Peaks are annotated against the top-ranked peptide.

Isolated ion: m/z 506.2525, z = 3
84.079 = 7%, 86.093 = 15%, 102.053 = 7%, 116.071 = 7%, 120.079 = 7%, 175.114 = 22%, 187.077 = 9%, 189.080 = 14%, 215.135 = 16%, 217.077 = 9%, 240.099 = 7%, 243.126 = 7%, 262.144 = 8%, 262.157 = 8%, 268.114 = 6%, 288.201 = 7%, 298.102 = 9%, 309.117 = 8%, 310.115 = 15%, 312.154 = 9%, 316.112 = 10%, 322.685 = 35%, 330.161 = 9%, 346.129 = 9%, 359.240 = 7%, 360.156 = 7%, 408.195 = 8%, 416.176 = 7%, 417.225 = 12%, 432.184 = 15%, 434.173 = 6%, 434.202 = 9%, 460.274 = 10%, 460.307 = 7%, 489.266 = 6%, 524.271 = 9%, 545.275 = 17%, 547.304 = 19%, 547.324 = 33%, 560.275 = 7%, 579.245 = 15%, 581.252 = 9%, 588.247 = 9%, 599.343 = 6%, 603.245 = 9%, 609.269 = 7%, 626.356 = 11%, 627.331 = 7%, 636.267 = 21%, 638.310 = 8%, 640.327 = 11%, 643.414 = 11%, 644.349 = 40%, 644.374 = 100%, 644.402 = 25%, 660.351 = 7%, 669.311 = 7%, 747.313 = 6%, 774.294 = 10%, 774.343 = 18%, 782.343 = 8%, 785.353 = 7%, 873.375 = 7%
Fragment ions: 288.201: y2 +IR; 359.240: y3 +A; 547.324: y5 +ST; 644.374: y6 +P; 322.685: y6^2; 330.161: b3 +LES; 588.247: b5 +EE; 774.294: b7 +EG; 873.375: b8 +V; 626.356: y6-18; 627.331: y6-17; 312.154: b3-18; 215.135: a2; 298.102: int. EEG-18; 316.112: int. EEG; 102.053: imm(E)
First choice: LESEEEGVPSTAIR 0.90
Formula: C63H105N17O26
Precursor error: -3.9 ppm
Intensity explained: 36%
Cleavages seen: 7 of 13
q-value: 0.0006
From protein: Cyclin-dependent kinase 1 (CDK1, P06493)
Taxon: Homo sapiens
Neutral mass: 1515.736 Da
Order not shown by the fragments: L1-S3, E6-G7, S10-T11, I13-R14

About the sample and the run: The biological material was derived from Homo sapiens. Experimental condition: strain: induced pluripotent stem cell line 606A1, passage 46; material: cell lysate. The proteins were cleaved with trypsin. Acquisition was done on TripleTOF 5600.